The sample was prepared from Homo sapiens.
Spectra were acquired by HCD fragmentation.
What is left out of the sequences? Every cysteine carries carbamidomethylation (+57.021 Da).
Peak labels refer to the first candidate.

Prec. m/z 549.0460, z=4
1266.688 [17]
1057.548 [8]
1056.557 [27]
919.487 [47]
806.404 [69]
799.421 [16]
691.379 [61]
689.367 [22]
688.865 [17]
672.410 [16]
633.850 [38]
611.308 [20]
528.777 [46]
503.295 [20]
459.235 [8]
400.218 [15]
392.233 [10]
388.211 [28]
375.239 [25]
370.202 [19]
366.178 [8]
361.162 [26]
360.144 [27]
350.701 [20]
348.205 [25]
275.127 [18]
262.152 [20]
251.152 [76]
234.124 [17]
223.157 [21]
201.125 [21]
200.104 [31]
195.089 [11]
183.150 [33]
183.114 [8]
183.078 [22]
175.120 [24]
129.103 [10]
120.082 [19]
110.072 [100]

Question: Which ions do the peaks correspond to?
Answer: 175.120 = y1; 262.152 = y2; 375.239 = y3; 503.295 = y4; 691.379 = y6; 806.404 = y7; 919.487 = y8; 1056.557 = y9; 528.777 = y9^2; 1266.688 = y11; 633.850 = y11^2; 251.152 = b2; 388.211 = b3; 799.421 = b8; 400.218 = b8^2; 688.865 = y12-H2O^2; 689.367 = y12-NH3^2; 370.202 = b3-H2O; 611.308 = b6-H2O; 223.157 = a2; 183.114 = LS-H2O internal; 195.089 = HG internal; 200.104 = AQ internal; 201.125 = LS internal; 275.127 = HH internal; 348.205 = PIH internal; 366.178 = HLD internal; 110.072 = imm. H

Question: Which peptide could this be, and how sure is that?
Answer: IHHGPSVAQPIHLDSTQLSR
Chance of being right: 99%

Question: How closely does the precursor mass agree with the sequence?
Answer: Referenced to the computed m/z of 549.0435, the error is +4.5 ppm.

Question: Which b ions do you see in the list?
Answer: b2, b3 and b8.